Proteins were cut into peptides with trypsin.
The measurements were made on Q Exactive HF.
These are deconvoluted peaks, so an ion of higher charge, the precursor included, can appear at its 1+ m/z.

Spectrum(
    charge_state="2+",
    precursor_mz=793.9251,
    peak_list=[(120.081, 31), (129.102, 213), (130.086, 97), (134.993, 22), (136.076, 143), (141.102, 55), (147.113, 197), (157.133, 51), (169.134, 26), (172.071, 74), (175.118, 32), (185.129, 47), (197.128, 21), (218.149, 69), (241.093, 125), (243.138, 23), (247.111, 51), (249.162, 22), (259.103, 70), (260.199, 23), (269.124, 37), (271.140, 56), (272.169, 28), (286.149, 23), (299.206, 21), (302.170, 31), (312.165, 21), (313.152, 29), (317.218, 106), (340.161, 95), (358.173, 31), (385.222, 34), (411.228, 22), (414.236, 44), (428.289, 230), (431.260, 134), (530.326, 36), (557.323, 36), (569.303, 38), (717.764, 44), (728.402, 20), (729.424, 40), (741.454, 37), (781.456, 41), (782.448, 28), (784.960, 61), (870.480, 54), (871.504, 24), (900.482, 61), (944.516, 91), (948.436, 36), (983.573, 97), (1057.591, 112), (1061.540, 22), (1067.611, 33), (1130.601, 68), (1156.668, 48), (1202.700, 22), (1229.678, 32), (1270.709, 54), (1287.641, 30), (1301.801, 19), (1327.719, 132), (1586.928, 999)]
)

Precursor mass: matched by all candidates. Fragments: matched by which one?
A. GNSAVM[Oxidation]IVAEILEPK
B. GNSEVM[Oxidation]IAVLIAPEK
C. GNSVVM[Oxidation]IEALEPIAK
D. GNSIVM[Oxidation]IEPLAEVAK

Choice C (GNSVVM[Oxidation]IEALEPIAK).

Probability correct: 99%
Peak assignments:
129.102 y(1)-18
130.086 y(1)-17
147.113 y(1)
172.071 b(2)
218.149 y(2)
241.093 b(3)-18
259.103 b(3)
340.161 b(4)-18
358.173 b(4)
428.289 y(4)
557.323 y(5)
741.454 y(7)
870.480 y(8)
983.573 y(9)
1130.601 y(10)
1229.678 y(11)